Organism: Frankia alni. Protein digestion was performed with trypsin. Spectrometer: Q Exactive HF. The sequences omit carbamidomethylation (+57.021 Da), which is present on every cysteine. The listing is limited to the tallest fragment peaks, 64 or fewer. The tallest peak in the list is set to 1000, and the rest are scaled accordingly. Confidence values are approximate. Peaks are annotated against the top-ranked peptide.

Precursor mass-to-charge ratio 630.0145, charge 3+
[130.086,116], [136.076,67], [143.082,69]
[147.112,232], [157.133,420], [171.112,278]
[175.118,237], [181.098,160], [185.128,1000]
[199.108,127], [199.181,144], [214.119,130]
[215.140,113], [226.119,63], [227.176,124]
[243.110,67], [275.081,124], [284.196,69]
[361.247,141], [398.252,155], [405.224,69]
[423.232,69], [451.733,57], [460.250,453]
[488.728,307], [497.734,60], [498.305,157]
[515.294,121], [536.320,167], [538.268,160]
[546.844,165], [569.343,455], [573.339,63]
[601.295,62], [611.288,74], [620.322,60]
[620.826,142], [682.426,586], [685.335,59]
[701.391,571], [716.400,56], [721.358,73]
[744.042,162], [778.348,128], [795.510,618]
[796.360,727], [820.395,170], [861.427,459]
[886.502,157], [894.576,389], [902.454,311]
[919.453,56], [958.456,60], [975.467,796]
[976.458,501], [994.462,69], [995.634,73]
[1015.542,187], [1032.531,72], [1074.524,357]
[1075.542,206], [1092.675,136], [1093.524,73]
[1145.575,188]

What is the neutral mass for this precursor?
It is 1887.022 Da, since (m/z − 1.00728) × 3 gives that value.

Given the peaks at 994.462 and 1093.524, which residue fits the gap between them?
The residue matching the gap of 99.062 is valine (V), residue mass 99.068.

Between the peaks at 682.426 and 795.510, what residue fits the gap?
The peaks are 113.084 apart, matching leucine or isoleucine (L/I) with residue mass 113.084.

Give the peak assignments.
y1 (147.11) | y3 (361.25) | y4 (498.31) | y5 (569.34) | y6 (682.43) | y7 (795.51) | y7^2 (398.25) | y8 (894.58) | y9 (995.63) | y10 (1092.68) | y10^2 (546.84) | b2 (143.08) | b6 (611.29) | b8 (796.36) | b10 (994.46) | b10^2 (497.73) | b11 (1093.52) | y1-NH3 (130.09) | b3-H2O (226.12) | b8-H2O (778.35) | b10-H2O (976.46) | b10-H2O^2 (488.73) | b11-H2O^2 (538.27) | int(LAHT) (423.23)

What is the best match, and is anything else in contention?
AATEHTGQPTVILAHTIK (prob. 99%)

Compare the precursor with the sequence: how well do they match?
By calculation the m/z is 630.0144, which means an error of +0.1 ppm.

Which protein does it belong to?
Pyruvate dehydrogenase E1 component (aceE, Q0RFQ0), residues 395 to 412.

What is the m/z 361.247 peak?
The ion y3 accounts for m/z 361.247: the last 3 residues (TIK), charge 1+.